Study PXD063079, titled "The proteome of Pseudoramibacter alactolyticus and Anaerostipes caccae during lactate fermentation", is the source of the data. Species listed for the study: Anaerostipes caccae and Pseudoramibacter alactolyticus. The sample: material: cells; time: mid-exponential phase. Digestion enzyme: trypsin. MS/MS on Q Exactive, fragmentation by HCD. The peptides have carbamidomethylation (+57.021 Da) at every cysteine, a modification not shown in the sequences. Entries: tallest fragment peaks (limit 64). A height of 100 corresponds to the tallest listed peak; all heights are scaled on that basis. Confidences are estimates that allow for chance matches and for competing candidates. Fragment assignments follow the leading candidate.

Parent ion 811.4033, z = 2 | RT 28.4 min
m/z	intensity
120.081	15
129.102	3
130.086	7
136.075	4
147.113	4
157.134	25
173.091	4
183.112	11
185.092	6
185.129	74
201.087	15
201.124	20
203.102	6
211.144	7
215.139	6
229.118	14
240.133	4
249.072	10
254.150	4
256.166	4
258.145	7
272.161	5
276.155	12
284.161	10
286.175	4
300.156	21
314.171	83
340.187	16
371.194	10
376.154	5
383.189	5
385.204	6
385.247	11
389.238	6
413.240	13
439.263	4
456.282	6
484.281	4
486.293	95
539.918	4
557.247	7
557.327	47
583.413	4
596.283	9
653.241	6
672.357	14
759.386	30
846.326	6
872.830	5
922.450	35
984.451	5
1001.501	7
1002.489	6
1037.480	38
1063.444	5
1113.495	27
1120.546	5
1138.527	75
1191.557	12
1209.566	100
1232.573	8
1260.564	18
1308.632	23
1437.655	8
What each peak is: 147.113: y1, 276.155: y2, 389.238: y3, 486.293: y4, 557.327: y5, 672.357: y6, 759.386: y7, 922.450: y8, 1037.480: y9, 1138.527: y10, 1209.566: y11, 1308.632: y12, 185.129: b2, 314.171: b3, 413.240: b4, 484.281: b5, 129.102: y1-H2O, 130.086: y1-NH3, 258.145: y2-H2O, 371.194: y7-H2O++, 1191.557: y11-H2O, 596.283: y11-H2O++, 157.134: a2, 286.175: a3, 385.247: a4, 456.282: a5, 173.091: internal-AT, 201.087: internal-AE, 201.124: internal-EV-CO, 211.144: internal-PL, 229.118: internal-EV, 254.150: internal-VAT-H2O, 272.161: internal-VAT, 300.156: internal-AEV, 340.187: internal-PLE, 136.075: imm Y
Candidates, best first:
1) LAEVATDYSDAPLEK (0.99)
PTMs: none
Precursor error: +2.3 ppm
Explained intensity: 80%
Bond coverage: 13 of 14
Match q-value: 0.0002
Protein match: Peptidyl-prolyl cis-trans isomerase (ANACAC_00836, B0MBA9)
Taxon: Anaerostipes caccae
Order not shown by the fragments: L1-A2